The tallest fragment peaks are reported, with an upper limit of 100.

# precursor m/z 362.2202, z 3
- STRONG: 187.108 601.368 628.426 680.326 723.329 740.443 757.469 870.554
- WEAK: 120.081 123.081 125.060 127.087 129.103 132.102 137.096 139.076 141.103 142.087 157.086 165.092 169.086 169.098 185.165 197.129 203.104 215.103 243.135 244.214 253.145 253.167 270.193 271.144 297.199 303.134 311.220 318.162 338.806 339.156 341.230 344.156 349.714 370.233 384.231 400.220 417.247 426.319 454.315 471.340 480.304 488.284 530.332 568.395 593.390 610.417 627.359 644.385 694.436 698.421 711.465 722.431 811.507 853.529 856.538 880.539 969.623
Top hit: DVIRAIREL
Confidence in the match: 99%
Modified residues: none
Formula: C47H85N15O14
Precursor error: -1.2 ppm
Explained intensity: 59%
Taxon: Homo sapiens
Precursor neutral mass: 1083.639 Da
Labelled peaks:
- 870.554: y7
- 757.469: y6
- 187.108: a2
- 740.443: y6-NH3
- 601.368: y5
- 969.623: y8
- 417.247: y3
- 853.529: y7-NH3
- 132.102: y1
- 454.315: internal-IRAI
- 243.135: y2-H2O
- 370.233: y6-H2O(2+)
- 341.230: internal-IRA
- 270.193: internal-IR
- 530.332: y4
- 400.220: y3-NH3
- 215.103: b2

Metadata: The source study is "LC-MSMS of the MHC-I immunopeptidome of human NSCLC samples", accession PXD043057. The sample originates from Homo sapiens. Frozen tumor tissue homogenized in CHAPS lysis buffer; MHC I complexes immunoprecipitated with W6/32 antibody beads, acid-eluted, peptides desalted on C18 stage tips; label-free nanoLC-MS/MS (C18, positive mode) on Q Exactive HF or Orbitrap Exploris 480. Sample details: material: lung tumor tissue; clinical group: non-small cell lung carcinoma; extract: MHC class I immunoprecipitation (W6/32), eluted peptides. Take into account that no protease digestion was applied to these peptides.